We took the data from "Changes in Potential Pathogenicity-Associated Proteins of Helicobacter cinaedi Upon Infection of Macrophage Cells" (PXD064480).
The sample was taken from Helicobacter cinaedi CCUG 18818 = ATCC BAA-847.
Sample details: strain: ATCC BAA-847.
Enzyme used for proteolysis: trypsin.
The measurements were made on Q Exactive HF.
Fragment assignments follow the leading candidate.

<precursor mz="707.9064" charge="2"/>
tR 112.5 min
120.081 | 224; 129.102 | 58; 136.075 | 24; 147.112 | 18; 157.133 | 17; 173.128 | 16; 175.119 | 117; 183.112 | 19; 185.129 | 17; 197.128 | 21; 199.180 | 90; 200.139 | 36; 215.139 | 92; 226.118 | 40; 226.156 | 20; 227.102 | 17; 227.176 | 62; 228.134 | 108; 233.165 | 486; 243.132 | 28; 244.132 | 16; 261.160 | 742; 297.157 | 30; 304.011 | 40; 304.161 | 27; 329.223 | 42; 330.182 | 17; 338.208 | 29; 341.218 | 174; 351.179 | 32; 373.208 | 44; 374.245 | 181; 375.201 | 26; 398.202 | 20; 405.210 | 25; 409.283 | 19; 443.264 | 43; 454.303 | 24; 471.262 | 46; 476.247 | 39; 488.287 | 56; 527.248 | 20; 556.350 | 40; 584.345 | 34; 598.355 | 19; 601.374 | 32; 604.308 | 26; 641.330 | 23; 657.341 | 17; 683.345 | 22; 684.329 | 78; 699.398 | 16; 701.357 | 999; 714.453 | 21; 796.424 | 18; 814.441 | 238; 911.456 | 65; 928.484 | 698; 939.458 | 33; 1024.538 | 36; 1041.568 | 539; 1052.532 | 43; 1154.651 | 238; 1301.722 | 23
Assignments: 120.081 is imm. F | 175.119 is y(1) | 199.180 is internal II-CO | 200.139 is internal IN-CO | 226.118 is internal PQ | 227.176 is internal II | 228.134 is internal IN | 233.165 is a(2) | 261.160 is b(2) | 297.157 is internal PQA | 304.161 is y(2) | 341.218 is internal IIN | 351.179 is y(6)²⁺ | 374.245 is b(3) | 398.202 is internal PQAT | 405.210 is y(3) | 454.303 is internal IINL | 476.247 is y(4) | 488.287 is internal FIIN | 527.248 is internal PQATE | 584.345 is b(5)-NH3 | 601.374 is b(5) | 604.308 is y(5) | 683.345 is y(6)-H2O | 684.329 is y(6)-NH3 | 699.398 is precursor-NH3²⁺ | 701.357 is y(6) | 714.453 is b(6) | 796.424 is y(7)-H2O | 814.441 is y(7) | 911.456 is y(8)-NH3 | 928.484 is y(8) | 1024.538 is y(9)-NH3 | 1041.568 is y(9) | 1154.651 is y(10) | 1301.722 is y(11)
Rank 1: LFIINLPQATER
Assignment confidence: very strong, 99%
Competing matches: none in contention
Chemical formula: C65H107N17O18 | Calculated monoisotopic mass: 1413.7980 Da | Precursor error: +0.2 ppm | From protein: Lipooligosaccharide 5G8 epitope biosynthesis-protein (HCBAA847_0571, A0AAI8QGL3) | Organism: Helicobacter cinaedi | Neutral mass: 1413.798 Da | Order not fixed by the main ion series: none